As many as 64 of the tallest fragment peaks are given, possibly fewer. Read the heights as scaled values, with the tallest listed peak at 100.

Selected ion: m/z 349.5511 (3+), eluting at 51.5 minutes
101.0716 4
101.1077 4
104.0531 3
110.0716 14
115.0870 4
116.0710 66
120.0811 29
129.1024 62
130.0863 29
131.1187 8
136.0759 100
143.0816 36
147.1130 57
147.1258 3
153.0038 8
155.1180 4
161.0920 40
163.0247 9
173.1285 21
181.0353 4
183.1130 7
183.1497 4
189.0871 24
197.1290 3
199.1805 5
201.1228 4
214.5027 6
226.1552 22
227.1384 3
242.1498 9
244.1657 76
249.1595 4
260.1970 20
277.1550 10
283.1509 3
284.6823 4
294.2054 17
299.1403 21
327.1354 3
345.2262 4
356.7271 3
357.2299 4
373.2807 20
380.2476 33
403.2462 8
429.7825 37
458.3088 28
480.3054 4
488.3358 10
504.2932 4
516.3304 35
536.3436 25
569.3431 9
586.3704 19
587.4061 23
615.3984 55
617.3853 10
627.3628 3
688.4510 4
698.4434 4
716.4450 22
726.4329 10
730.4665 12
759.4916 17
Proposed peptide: STVFRIVPK, confident
Mods: none
Theoretical neutral mass: 1045.6284 Da
Mass error: +2.9 ppm
Intensity explained: 42%
Organism: Mus musculus
Neutral mass: 1045.631 Da
Residues whose order the peaks leave open: F4-V7
Interpreted peaks:
101.0716 4 none
101.1077 4 Imm-K
104.0531 3 none
110.0716 14 none
115.0870 4 none
116.0710 66 none
120.0811 29 Imm-F
129.1024 62 y1-H2O
130.0863 29 y1-NH3
131.1187 8 none
136.0759 100 none
143.0816 36 none
147.1130 57 y1
147.1258 3 none
153.0038 8 none
155.1180 4 none
161.0920 40 a2
163.0247 9 none
173.1285 21 none
181.0353 4 none
183.1130 7 none
183.1497 4 none
189.0871 24 b2
197.1290 3 none
199.1805 5 none
201.1228 4 none
214.5027 6 none
226.1552 22 y2-H2O
227.1384 3 y2-NH3
242.1498 9 none
244.1657 76 y2
249.1595 4 none
260.1970 20 none
277.1550 10 none
283.1509 3 none
284.6823 4 none
294.2054 17 none
299.1403 21 none
327.1354 3 none
345.2262 4 none
356.7271 3 none
357.2299 4 none
373.2807 20 none
380.2476 33 y6^2
403.2462 8 int(VFR)
429.7825 37 y7^2
458.3088 28 none
480.3054 4 y8^2
488.3358 10 none
504.2932 4 int(TVFR)
516.3304 35 int(VFRI)
536.3436 25 none
569.3431 9 none
586.3704 19 none
587.4061 23 none
615.3984 55 none
617.3853 10 none
627.3628 3 none
688.4510 4 none
698.4434 4 none
716.4450 22 none
726.4329 10 none
730.4665 12 none
759.4916 17 y6

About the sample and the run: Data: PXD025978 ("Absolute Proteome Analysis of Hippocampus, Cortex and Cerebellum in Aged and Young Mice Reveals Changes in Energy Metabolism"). Source species: Mus musculus. Sample conditions: strain: C57BL/10J; extract: SDS lysate, MED FASP LysC and trypsin digest. Proteins were digested with trypsin. Acquisition details: instrument Q Exactive HF, fragmentation HCD.